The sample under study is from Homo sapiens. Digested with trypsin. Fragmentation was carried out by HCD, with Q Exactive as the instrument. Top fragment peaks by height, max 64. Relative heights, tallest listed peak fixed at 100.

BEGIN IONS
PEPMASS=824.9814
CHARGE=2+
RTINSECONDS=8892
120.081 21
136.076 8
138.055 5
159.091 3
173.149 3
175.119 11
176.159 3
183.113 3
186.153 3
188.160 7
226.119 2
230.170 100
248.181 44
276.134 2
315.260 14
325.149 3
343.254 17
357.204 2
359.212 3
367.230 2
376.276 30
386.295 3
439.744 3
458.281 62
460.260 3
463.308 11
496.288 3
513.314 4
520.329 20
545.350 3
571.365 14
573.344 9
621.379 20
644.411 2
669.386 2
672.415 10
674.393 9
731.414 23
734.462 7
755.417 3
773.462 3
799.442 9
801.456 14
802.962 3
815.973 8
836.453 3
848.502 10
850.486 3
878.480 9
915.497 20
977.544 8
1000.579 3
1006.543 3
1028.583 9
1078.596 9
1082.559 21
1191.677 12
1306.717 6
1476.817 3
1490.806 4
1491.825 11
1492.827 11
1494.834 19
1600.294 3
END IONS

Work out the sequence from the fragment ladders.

The precursor at m/z 824.9814 with charge 2+ has a neutral mass of 1647.948 Da.

y series from the C-terminal end, starting value H2O + H+ (19.018):
y1 376.276: +357.258 = K(+229.16)
y2 463.308: +87.032 = S
y3 520.329: +57.021 = G
y4 621.379: +101.050 = T
y5 734.462: +113.083 = L/I
y6 848.502: +114.040 = N
y7 977.544: +129.042 = E
y8 1078.596: +101.052 = T
y9 1191.677: +113.081 = L/I
y10 1306.717: +115.040 = D
Last y ion to whole peptide (MH+): 342.24 = L/I with the terminal +229.16

Series: b; read from: N-terminus; start: a proton (1.007):
b1 343.254: +342.247 = L/I with the terminal +229.16
b2 458.281: +115.027 = D
b3 571.365: +113.084 = L/I
b4 672.415: +101.050 = T
b5 801.456: +129.041 = E
b6 915.497: +114.041 = N
b7 1028.583: +113.086 = L/I

Sequence matched: [+229.1629]-LDLTENLTGSK[+229.1629] (theoretical mass 1647.945 Da). Telling L from I takes more than these masses.

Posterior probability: 99%
Interpreted peaks: 230.170: whole tag | 315.260: a1 | 343.254: b1 | 376.276: y1 | 458.281: b2 | 463.308: y2 | 520.329: y3 | 571.365: b3 | 621.379: y4 | 672.415: b4 | 734.462: y5 | 773.462: a5 | 801.456: b5 | 815.973: p-H2O++ | 848.502: y6 | 915.497: b6 | 977.544: y7 | 1028.583: b7 | 1078.596: y8 | 1191.677: y9 | 1306.717: y10